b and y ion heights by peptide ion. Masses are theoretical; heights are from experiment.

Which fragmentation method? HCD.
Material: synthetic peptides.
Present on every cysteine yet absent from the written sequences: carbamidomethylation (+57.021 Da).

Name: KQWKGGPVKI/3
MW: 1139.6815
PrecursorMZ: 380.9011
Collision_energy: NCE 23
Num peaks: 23
132.102 750 y1
222.124 45 b3++
228.663 454 y4++
257.161 91 b2
260.197 341 y2
285.684 68 y6++
286.171 45 b4++
314.682 45 b5++
349.732 45 y7++
359.265 45 y3
391.719 45 b7++
441.253 409 b8++
442.771 545 y8++
443.240 250 b3
456.318 250 y4
505.301 999 b9++
506.801 727 y9++
513.340 136 y5
570.361 522 y6
571.335 272 b4
685.378 45 b6
698.456 114 y7
881.499 477 b8

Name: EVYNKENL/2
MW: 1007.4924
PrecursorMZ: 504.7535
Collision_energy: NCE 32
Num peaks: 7
132.102 349 y1
229.118 395 b2
390.698 163 y6++
503.282 651 y4
617.325 790 y5
763.362 465 b6
780.389 999 y6

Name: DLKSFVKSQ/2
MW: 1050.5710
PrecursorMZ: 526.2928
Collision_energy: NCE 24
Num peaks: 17
147.076 150 y1
229.118 70 b2
234.108 280 y2
357.213 120 b3
362.203 160 y3
412.237 999 y7++
444.245 150 b4
453.258 60 b8++
461.272 130 y4
468.779 999 y8++
591.314 60 b5
608.340 180 y5
690.382 130 b6
695.372 739 y6
818.477 120 b7
823.467 120 y7
905.509 80 b8

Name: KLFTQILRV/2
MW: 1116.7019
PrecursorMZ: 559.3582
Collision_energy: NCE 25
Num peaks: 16
118.086 32 y1
242.186 435 b2
274.187 177 y2
387.271 129 y3
389.255 193 b3
438.769 32 y7++
490.302 48 b4
495.311 64 y8++
500.355 129 y4
500.819 500 b8++
618.361 48 b5
628.414 193 y5
729.462 370 y6
731.445 64 b6
876.530 999 y7
989.614 644 y8

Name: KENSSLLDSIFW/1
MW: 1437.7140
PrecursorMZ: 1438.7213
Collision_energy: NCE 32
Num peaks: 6
659.336 490 b6
772.420 749 b7
887.447 999 b8
974.479 340 b9
1087.563 789 b10
1234.631 300 b11

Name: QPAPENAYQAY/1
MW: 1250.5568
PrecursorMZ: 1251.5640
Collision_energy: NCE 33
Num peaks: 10
182.081 182 y1
226.119 272 b2
253.118 182 y2
297.156 363 b3
381.177 272 y3
871.394 363 b8
955.416 999 y8
999.453 272 b9
1026.453 272 y9
1070.490 818 b10

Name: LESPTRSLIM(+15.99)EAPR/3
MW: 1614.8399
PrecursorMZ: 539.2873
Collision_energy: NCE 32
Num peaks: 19
175.119 30 y1
243.134 290 b2
272.172 40 y2
310.147 20 y5++
330.166 40 b3
343.209 90 y3
366.689 20 y6++
442.745 10 b8++
472.251 80 y4
595.322 40 y10++
619.287 100 y5
643.848 350 y11++
672.845 10 b12++
687.364 999 y12++
732.371 20 y6
751.885 290 y13++
771.400 10 b7
884.484 30 b8
997.568 20 b9

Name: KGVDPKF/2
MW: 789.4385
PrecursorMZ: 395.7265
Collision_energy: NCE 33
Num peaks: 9
166.086 226 y1
186.124 38 b2
285.192 189 b3
294.181 415 y2
391.234 641 y3
400.219 999 b4
497.272 57 b5
625.367 57 b6
662.351 75 y6